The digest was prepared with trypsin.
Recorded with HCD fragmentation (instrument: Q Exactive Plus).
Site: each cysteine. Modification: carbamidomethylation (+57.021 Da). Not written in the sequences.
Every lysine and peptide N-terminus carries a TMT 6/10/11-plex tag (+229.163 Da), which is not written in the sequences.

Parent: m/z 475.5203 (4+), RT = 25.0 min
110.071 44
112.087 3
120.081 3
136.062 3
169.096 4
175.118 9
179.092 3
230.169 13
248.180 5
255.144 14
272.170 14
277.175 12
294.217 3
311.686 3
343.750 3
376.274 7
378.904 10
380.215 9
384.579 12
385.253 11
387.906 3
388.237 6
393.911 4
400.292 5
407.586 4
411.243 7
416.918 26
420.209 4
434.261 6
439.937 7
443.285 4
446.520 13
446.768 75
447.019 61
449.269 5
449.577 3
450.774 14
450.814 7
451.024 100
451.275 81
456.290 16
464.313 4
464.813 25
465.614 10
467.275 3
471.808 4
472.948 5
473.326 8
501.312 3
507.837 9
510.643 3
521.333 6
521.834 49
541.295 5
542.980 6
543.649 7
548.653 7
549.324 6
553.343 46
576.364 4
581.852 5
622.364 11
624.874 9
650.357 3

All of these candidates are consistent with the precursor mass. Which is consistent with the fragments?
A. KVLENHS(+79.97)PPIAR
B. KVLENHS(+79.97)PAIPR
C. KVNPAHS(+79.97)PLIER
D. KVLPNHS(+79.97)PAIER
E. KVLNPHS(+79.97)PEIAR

B, peptide KVLENHS(+79.97)PAIPR.

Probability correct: 99%
Peaks accounted for:
110.071	H immonium
112.087	R-17 immonium
169.096	internal PA
175.118	y1
230.169	cleaved tag
255.144	y2-17
272.170	y2
277.175	y5^2
294.217	b1^2
311.686	y6-98^2
343.750	b2^2
380.215	y7-98^2
385.253	y3
393.911	b6^3
400.292	b3^2
449.577	b7^3
451.024	p-98^4
451.275	p-98^4+i
456.290	y4
464.813	b4^2
521.834	b5^2
553.343	y5
581.852	b6-17^2
622.364	y6-98
624.874	b7-98^2